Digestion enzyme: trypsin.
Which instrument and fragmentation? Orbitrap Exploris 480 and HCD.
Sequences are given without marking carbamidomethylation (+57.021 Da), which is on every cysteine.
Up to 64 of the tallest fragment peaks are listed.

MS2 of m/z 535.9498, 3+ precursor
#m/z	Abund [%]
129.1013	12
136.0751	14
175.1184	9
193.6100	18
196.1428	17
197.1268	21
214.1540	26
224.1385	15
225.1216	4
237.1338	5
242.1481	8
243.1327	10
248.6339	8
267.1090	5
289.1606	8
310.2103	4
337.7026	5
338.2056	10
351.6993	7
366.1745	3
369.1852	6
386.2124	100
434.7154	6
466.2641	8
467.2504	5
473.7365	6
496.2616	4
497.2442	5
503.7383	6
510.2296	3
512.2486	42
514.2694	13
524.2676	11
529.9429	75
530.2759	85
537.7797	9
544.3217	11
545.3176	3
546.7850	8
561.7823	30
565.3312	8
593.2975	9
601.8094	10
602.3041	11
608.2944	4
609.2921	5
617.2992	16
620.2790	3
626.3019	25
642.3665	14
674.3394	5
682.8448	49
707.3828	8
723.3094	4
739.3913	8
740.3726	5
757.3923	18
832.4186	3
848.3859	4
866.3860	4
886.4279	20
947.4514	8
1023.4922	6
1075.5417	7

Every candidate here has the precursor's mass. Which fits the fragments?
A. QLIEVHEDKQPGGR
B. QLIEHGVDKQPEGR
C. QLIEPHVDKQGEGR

(A)

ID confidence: secure, 99%
Peak identities: 386.2124: y4; 530.2759: parent-NH3 3+; 529.9429: parent-H2O 3+; 682.8448: y12 2+; 512.2486: y9 2+; 561.7823: y10 2+; 214.1540: a2; 626.3019: y11 2+; 886.4279: y8; 757.3923: y7; 193.6100: y4 2+; 617.2992: y11-H2O 2+; 224.1385: b2-H2O; 642.3665: y6; 514.2694: y5; 602.3041: b10-NH3 2+; 338.2056: b3-NH3; 601.8094: b10-H2O 2+; 243.1327: internal IE; 175.1184: y1; 537.7797: b9-H2O 2+; 242.1481: b2; 289.1606: y3; 565.3312: b5-H2O; 739.3913: y13 2+; 546.7850: b9 2+; 947.4514: b8-NH3; 466.2641: b4-H2O; 1075.5417: b9-NH3; 351.6993: b6-H2O 2+; 369.1852: y4-NH3; 503.7383: y9-NH3 2+; 434.7154: y8-H2O 2+; 1023.4922: y9; 473.7365: b8-H2O 2+; 740.3726: y7-NH3; 674.3394: y12-NH3 2+; 237.1338: internal VH; 497.2442: y5-NH3; 467.2504: b4-NH3; 267.1090: internal HE; 225.1216: b2-NH3; 366.1745: internal EVH; 510.2296: internal HEDK; 832.4186: b7-NH3